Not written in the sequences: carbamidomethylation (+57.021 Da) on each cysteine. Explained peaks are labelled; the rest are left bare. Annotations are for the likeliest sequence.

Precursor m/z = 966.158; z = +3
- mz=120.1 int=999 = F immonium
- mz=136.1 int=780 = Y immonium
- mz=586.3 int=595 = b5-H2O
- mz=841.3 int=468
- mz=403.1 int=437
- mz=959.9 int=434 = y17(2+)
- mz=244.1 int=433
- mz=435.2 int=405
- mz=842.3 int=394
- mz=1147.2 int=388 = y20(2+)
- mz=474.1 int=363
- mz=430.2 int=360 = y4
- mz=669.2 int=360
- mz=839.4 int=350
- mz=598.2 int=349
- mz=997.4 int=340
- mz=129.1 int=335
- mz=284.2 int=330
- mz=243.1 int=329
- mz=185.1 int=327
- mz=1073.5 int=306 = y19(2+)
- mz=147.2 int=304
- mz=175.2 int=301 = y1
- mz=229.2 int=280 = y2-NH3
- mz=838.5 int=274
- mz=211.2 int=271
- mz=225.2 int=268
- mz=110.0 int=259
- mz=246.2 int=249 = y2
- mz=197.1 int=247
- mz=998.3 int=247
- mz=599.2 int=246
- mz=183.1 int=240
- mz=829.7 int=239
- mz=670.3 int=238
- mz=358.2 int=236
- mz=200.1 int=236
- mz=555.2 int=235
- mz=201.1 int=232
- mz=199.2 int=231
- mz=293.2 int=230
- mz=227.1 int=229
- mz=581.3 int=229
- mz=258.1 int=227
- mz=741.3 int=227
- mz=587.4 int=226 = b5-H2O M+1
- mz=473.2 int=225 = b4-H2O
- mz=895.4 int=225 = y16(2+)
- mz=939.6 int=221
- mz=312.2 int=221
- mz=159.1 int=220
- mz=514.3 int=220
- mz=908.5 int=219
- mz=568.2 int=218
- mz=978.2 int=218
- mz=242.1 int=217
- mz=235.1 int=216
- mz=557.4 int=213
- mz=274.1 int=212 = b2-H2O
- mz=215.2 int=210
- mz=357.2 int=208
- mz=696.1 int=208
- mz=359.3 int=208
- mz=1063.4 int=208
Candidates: {"QYQALFNLEGVDLEFRDEALDAIAR": 0.90}
Monoisotopic mass: 2895.4403 Da; Bonds covered: 7 of 24; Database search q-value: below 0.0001; Neutral mass: 2895.452 Da; Residues the ladder does not order: Q1-L5, N7-L8, G10-D21, A22-I23

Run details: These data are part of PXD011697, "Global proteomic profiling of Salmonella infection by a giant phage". The sample under study is from Salmonella phage SPN3US. Protease: trypsin. Instrument: Orbitrap Fusion Lumos. Fragments were measured at unit resolution, so match them within 0.5 m/z.